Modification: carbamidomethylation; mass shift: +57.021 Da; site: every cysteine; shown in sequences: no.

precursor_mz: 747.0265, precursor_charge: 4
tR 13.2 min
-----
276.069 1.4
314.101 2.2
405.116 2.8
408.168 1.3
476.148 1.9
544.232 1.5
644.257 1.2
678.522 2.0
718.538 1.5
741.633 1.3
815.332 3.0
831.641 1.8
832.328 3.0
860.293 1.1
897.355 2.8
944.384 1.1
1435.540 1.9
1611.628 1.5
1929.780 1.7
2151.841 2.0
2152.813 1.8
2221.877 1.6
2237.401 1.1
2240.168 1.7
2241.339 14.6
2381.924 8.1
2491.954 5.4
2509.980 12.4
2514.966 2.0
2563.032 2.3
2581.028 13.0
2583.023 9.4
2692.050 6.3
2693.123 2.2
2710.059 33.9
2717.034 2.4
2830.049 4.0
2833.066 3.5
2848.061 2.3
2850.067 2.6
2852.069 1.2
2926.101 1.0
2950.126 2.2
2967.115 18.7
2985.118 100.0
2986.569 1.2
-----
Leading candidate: DCEAQCYEHYPHSCKGECEHHDH [90%]
Monoisotopic mass: 2984.0755 Da
Intensity explained: 70%
Neutral mass: 2984.077 Da
Order not shown by the fragments: Y7-E8, H9-Y10, P11-E17, C18-H20, H21-D22
Annotated peaks:
- 408.168: y3
- 815.332: y13²⁺
- 1929.780: y15
- 2221.877: y17
- 2381.924: y18
- 2509.980: y19
- 2581.028: y20
- 2710.059: y21
- 1435.540: y22²⁺
- 276.069: b2
- 405.116: b3
- 476.148: b4
- 2151.841: b17
- 2830.049: b22
- 1611.628: y13-H2O
- 2491.954: y19-H2O
- 2563.032: y20-H2O
- 2692.050: y21-H2O
- 2852.069: y22-H2O
- 2985.118: precursor

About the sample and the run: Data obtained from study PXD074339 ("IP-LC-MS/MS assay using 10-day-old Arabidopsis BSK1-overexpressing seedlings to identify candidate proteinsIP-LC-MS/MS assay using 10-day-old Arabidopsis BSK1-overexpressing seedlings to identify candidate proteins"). Sample from Arabidopsis thaliana. Conditions of this sample: material: seedlings; time: 10 days; extract: anti-GFP immunoprecipitation. Protein cleavage by trypsin. Acquisition details: instrument timsTOF Pro, fragmentation CID.